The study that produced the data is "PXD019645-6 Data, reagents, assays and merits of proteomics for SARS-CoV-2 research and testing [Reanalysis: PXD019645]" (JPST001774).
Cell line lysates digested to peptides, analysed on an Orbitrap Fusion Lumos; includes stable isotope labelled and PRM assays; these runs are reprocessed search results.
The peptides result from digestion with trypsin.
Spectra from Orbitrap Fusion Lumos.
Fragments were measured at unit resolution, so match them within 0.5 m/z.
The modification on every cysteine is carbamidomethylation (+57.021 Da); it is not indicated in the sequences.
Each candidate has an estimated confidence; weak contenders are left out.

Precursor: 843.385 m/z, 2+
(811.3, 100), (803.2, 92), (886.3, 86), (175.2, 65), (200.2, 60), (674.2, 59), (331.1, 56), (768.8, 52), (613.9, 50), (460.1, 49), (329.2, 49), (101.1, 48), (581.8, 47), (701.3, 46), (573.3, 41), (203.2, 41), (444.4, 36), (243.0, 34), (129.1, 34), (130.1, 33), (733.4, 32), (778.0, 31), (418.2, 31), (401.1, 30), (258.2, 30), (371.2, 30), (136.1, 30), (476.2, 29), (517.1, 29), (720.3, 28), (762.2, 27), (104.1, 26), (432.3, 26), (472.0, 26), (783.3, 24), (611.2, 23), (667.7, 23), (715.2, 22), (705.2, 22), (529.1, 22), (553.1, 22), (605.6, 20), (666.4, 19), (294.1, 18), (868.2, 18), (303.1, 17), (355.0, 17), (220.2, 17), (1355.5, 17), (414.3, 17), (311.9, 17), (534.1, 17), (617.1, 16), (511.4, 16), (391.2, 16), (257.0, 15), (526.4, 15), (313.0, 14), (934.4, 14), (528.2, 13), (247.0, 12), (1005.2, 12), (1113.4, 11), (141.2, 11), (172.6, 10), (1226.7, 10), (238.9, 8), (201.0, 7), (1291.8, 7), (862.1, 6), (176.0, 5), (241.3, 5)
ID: MAQELYM[Oxidation]EQKNER, probability 99%
Modified residues: oxidation on M7
Calculated mass: 1684.7549 Da
Cleavages seen: 9 of 12
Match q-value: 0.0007
Residues whose order the peaks leave open: Y6-M7, Q9-K10, N11-E12
Marked peaks: 136.1: immonium Y, 175.2: y1+, 203.2: b2+, 303.1: a3+, 331.1: b3+, 418.2: y3+, 432.3: a4+, 460.1: b4+, 528.2: y4-H2O+, 573.3: b5+, 613.9: y9++, 674.2: y5+, 778.0: y12++, 803.2: y6+, 1113.4: y8+, 1226.7: y9+, 1355.5: y10+